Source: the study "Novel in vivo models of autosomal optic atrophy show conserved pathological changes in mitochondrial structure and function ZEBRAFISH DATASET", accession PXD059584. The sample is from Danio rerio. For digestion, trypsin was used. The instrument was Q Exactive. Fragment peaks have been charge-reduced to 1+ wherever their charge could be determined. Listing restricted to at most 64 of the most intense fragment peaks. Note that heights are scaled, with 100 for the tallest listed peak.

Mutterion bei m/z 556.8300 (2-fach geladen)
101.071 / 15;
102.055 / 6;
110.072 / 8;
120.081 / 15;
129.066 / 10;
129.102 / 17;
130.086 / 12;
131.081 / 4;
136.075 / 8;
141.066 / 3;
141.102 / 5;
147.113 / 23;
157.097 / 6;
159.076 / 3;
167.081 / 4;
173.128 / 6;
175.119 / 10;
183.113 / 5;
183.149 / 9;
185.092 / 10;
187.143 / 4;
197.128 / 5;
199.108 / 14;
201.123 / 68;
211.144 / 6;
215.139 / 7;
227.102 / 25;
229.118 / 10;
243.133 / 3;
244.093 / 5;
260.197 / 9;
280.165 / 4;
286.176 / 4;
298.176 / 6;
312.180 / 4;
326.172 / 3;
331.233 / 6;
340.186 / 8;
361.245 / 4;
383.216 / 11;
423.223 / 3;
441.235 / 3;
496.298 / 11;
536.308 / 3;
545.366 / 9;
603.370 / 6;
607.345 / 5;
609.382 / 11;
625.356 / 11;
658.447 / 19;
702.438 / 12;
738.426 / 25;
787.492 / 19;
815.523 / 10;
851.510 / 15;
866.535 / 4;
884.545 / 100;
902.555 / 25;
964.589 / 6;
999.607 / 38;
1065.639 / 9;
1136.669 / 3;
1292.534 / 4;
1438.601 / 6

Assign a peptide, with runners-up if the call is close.
DIPEITLALK, 0.99

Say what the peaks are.
y8: 884.545
a2: 201.123
y1: 147.113
y6: 658.447
y7: 787.492
y1-H2O: 129.102
y1-NH3: 130.086
internal PEITLA: 625.356
b2: 229.118
y2: 260.197
y5: 545.366
internal IPE: 340.186
a3: 298.176
y3: 331.233
E immonium: 102.055
internal TLA: 286.176
y8-H2O: 866.535
b3: 326.172
internal PEIT: 441.235

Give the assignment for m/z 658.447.
mz=658.447; ion=y6; description=the last 6 residues (ITLALK), charge 1+